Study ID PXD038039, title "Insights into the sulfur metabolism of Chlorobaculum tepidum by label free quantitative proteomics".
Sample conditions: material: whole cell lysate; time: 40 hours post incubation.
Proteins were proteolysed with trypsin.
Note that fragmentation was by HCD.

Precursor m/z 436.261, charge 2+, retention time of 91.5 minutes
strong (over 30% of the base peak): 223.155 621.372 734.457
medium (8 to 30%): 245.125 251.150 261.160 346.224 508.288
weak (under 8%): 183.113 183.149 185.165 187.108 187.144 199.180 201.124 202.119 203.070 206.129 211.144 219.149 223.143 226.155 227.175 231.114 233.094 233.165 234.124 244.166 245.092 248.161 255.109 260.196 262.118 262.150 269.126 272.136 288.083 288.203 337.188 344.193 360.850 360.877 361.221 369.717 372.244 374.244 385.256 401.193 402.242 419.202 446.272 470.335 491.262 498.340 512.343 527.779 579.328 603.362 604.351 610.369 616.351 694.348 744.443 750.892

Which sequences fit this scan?
HIIFVSR
ID confidence: high, 99%

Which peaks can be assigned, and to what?
- 187.108: VS internal
- 199.180: II-CO internal
- 223.155: a2
- 227.175: II internal
- 233.165: IF-CO internal
- 245.125: y2-NH3
- 251.150: b2
- 261.160: IF internal
- 262.150: y2
- 344.193: y3-NH3
- 346.224: b3-H2O
- 361.221: y3
- 374.244: IIF internal
- 491.262: y4-NH3
- 508.288: y4
- 603.362: y5-H2O
- 604.351: y5-NH3
- 610.369: b5
- 621.372: y5
- 734.457: y6

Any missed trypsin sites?
The peptide contains none.